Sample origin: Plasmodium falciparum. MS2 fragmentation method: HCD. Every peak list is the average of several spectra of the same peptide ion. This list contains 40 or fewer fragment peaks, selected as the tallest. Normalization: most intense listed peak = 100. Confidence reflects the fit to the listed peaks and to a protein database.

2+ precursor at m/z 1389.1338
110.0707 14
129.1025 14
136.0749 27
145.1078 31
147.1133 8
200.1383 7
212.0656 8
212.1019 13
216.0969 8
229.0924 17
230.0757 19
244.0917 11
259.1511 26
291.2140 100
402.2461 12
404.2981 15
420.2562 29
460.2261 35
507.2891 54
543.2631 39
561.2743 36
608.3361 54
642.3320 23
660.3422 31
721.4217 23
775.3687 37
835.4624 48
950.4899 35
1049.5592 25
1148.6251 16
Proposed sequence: [iTRAQ4plex]-NSNTVDS[Phospho]SENVEEVVDNLTSEK[iTRAQ4plex], probability 50%; or [iTRAQ4plex]-NSNTVDSS[Phospho]ENVEEVVDNLTSEK[iTRAQ4plex], probability 50%
Peak identities, taking the likeliest candidate: 145.1078 tag ion, 216.0969 int(NT), 230.0757 int(DN), 244.0917 int(EN), 259.1511 b1, 291.2140 y1, 402.2461 y2-H2O, 420.2562 y2, 460.2261 b3, 507.2891 y3, 543.2631 b4-H2O, 561.2743 b4, 608.3361 y4, 642.3320 b5-H2O, 660.3422 b5, 721.4217 y5, 775.3687 b6, 835.4624 y6, 950.4899 y7, 1049.5592 y8, 1148.6251 y9